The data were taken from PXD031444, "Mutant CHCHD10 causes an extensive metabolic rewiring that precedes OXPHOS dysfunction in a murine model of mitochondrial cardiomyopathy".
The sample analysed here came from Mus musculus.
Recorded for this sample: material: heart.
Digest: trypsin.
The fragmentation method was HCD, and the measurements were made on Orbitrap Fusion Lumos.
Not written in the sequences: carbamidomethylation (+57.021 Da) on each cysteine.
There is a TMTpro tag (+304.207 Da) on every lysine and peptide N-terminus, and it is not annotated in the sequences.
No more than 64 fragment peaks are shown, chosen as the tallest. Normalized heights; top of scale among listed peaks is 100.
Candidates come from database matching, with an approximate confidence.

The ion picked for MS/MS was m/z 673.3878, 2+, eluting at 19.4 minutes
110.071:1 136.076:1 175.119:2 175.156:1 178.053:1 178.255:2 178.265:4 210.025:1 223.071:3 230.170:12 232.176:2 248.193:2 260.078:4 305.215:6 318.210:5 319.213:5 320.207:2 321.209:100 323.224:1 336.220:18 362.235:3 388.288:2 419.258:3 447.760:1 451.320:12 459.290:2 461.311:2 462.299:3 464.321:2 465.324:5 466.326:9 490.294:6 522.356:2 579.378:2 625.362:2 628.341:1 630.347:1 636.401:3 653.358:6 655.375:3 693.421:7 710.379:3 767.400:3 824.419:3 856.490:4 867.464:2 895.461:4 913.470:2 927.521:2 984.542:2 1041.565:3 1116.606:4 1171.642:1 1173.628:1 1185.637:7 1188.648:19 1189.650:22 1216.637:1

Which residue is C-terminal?
It is lysine (K).

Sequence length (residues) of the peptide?
Length: 9 residues.

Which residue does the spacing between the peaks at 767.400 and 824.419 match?
The peaks are 57.019 apart, matching glycine (G) with residue mass 57.021.

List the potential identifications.
GGAYGGGAK
P(correct): 0.99
Other candidates: n/a

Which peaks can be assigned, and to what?
ion	m/z
y1	451.320
y5	693.421
b4	653.358
whole tag	305.215
b3	490.294
y6	856.490
b8	895.461
b7	824.419
y4	636.401
b5	710.379
a3	462.299
b1	362.235
b2	419.258
b6	767.400
y2	522.356
y8	984.542
a8	867.464
y3	579.378
y7	927.521
a4	625.362
Imm-Y	136.076

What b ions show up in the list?
b1, b2, b3, b4, b5, b6, b7 and b8.

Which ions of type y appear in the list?
y1, y2, y3, y4, y5, y6, y7 and y8.

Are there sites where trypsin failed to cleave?
No missed sites.